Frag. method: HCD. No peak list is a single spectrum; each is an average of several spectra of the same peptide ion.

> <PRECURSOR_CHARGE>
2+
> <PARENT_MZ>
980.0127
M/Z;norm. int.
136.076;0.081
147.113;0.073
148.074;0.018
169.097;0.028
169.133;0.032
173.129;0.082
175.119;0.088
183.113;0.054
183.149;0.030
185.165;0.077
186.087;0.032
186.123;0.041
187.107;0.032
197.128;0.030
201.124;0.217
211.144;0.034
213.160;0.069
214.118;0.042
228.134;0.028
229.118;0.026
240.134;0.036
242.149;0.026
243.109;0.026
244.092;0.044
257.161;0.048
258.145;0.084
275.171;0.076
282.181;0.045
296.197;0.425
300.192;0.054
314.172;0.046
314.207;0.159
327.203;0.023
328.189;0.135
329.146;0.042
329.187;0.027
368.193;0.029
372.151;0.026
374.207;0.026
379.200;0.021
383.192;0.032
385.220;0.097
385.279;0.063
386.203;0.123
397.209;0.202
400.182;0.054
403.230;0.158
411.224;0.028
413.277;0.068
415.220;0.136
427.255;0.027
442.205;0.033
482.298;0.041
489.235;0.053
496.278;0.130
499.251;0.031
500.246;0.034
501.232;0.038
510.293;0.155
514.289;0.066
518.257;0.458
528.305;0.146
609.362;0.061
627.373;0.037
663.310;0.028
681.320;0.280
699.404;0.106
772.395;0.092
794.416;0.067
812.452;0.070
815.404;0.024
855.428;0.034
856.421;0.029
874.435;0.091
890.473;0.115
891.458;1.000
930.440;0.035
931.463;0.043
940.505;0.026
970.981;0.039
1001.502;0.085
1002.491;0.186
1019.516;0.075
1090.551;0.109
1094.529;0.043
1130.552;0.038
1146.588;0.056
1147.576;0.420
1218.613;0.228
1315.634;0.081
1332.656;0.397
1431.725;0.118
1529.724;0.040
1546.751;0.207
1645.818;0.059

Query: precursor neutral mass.
M = (m/z − 1.00728) × 2 = 1958.011 Da.

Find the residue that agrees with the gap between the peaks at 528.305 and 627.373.
Gap of 99.068 observed, consistent with residue mass 99.068 for valine (V).

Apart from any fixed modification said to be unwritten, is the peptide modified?
Yep: deamidation on N15.

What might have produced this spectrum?
LSIVDVNAGAQPLYN[+0.9840]QQK (confident, 99%)

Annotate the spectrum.
136.076: immonium Y; 147.113: y(1); 173.129: a(2); 183.113: b(2)-H2O; 183.149: internal-PL-CO; 185.165: internal-IV-CO; 186.087: internal-NA; 186.123: internal-VN-CO; 201.124: b(2); 211.144: internal-PL; 213.160: internal-IV; 214.118: internal-VN; 243.109: internal-NAG; 244.092: internal-N[+0.9840]Q; 257.161: y(2)-H2O; 258.145: y(2)-NH3; 275.171: y(2); 282.181: internal-SIV-H2O; 296.197: b(3)-H2O; 300.192: internal-SIV; 314.172: internal-VDV; 314.207: b(3); 328.189: internal-IVD; 329.146: internal-DVN; 329.187: internal-IVD 13C; 372.151: internal-N[+0.9840]QQ; 374.207: internal-PLY; 385.220: y(3)-H2O; 385.279: a(4); 386.203: y(3)-NH3; 400.182: internal-DVNA; 403.230: y(3); 413.277: b(4); 415.220: internal-SIVD; 427.255: internal-IVDV; 489.235: internal-PLYN[+0.9840]; 500.246: y(4)-H2O; 501.232: y(4)-NH3; 510.293: b(5)-H2O; 518.257: y(4); 528.305: b(5); 609.362: b(6)-H2O; 627.373: b(6); 681.320: y(5); 812.452: b(8); 874.435: y(7)-NH3; 891.458: y(7); 940.505: b(10); 1002.491: y(8)-NH3; 1019.516: y(8); 1090.551: y(9); 1130.552: y(10)-NH3; 1147.576: y(10); 1218.613: y(11); 1315.634: y(12)-NH3; 1332.656: y(12); 1431.725: y(13); 1529.724: y(14)-NH3; 1546.751: y(14); 1645.818: y(15)